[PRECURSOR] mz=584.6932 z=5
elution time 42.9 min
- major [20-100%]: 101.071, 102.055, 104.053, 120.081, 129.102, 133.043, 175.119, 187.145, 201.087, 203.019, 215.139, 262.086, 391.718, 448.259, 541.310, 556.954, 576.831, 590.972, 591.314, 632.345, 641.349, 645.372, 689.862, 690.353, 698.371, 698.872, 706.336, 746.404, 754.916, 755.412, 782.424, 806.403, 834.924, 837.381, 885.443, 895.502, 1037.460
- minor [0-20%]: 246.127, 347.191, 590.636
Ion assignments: 175.119: y1 +R, 645.372: y5, 782.424: y6 +H, 391.718: y6++, 895.502: y7 +L, 448.259: y7++, 541.310: y9++ +SV, 576.831: y10++ +A, 641.349: y11++ +E, 698.371: y12++ +N, 754.916: y13++ +L, 834.924: y14++ +C[Carbamidomethyl], 556.954: y14+++, 885.443: y15++ +T, 590.636: y15+++, 591.314: b5, 706.336: b6 +D, 837.381: b7 +M, 1037.460: b9 +AE, 632.345: y11-H2O++, 689.862: y12-NH3++, 746.404: y13-NH3++, 187.145: int. LT-CO, 201.087: int. AE, 215.139: int. LT, 262.086: int. TC[Carbamidomethyl], 102.055: imm E, 104.053: imm M, 120.081: imm F, 133.043: imm C(cam), 590.972: y15+++ isotope, 698.872: y12++ isotope, 755.412: y13++ isotope
Proposed sequence: FSKVEDMAELTC[Carbamidomethyl]LNEASVLHNLKDR, 99%
Modifications: carbamidomethylation on C12 | Elemental formula: C124H203N35O42S2 | Monoisotopic mass: 2918.4266 Da | Precursor mass error: +1.0 ppm | Backbone bonds with an ion: 15 of 24 | Source protein: Myosin-10 (MYH10, P35580) | Residues: 84-108 | Species: Homo sapiens

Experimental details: The sample was sourced from Homo sapiens. Sample details: strain: HUVEC; material: endothelial cell lysate immunoprecipitate; genotype: p130Cas 15F mutant overexpression; treatment: untreated; time: 0 min; extract: p130Cas IP; method: nanoLC-MS/MS Q Exactive, label-free DDA. Digestion of the proteins employed trypsin. Fragmentation: HCD.